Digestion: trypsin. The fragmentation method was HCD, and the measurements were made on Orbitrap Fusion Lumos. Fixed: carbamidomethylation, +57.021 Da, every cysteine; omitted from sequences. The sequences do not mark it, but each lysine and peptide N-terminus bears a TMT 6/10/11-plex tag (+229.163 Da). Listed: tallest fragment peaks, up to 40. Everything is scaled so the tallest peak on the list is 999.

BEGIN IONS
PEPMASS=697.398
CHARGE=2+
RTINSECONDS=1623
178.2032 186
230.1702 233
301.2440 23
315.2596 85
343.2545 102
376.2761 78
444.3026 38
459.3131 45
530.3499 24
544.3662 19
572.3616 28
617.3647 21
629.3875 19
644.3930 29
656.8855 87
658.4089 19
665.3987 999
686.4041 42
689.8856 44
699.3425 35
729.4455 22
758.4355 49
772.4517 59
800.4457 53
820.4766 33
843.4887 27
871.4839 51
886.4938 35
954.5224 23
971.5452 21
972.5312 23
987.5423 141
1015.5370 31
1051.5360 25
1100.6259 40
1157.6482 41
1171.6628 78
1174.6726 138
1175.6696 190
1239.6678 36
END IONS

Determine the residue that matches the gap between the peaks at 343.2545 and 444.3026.
The residue mass of threonine (T) is 101.0477, which matches the gap of 101.0481.

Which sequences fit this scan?
ITQNNAM[+15.9949]K (firm)

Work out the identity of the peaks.
376.2761 y1, 1051.5360 y7, 343.2545 b1, 444.3026 b2, 572.3616 b3, 686.4041 b4, 800.4457 b5, 871.4839 b6, 459.3131 y2-CH4SO, 530.3499 y3-CH4SO, 644.3930 y4-CH4SO, 758.4355 y5-CH4SO, 886.4938 y6-CH4SO, 987.5423 y7-CH4SO, 954.5224 b7-CH4SO, 315.2596 a1, 544.3662 a3, 658.4089 a4, 772.4517 a5, 843.4887 a6, 665.3987 p-CH4SO++, 230.1702 tag ion

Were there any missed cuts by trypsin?
Missed cleavages: none.

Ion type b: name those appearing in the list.
b1, b2, b3, b4, b5 and b6.